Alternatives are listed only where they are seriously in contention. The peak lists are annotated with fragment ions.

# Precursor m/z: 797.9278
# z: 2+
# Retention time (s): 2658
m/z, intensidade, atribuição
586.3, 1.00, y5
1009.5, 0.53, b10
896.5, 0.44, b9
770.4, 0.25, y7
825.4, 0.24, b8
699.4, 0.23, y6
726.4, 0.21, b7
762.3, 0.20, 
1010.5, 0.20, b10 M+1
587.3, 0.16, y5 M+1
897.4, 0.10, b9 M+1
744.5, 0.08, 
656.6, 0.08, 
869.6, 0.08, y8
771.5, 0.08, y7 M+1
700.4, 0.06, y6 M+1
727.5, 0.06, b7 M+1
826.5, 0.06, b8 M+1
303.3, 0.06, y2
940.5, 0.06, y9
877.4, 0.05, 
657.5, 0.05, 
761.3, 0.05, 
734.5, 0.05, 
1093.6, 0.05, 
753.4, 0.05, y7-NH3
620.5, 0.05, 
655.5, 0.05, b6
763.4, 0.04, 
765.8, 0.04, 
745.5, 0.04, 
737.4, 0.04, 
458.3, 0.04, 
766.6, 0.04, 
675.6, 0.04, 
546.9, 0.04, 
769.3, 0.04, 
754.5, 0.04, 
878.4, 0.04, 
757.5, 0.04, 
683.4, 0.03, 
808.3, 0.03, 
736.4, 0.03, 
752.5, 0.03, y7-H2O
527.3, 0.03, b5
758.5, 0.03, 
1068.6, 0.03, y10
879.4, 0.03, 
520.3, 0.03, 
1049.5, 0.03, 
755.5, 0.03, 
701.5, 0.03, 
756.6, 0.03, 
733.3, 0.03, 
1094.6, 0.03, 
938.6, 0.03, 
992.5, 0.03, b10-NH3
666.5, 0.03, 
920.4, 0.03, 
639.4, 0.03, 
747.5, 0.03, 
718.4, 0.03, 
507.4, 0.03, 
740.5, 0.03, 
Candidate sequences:
* (+57.02)-VLDAAQAVAIPADQR, probability 0.70
* anything else, probability 0.30
Observed mass: 1593.841 Da

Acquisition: This one is from Pseudomonas putida KT2440. Sample conditions: strain: KT2440; material: PHA granules; medium: M63 nitrogen-limited minimal medium with 15 mM sodium octanoate; time: 24 hours; extract: sucrose gradient granule isolation. Digested with trypsin. Measured on LTQ Orbitrap Velos (CID). Fragment m/z values are accurate only to about 0.5.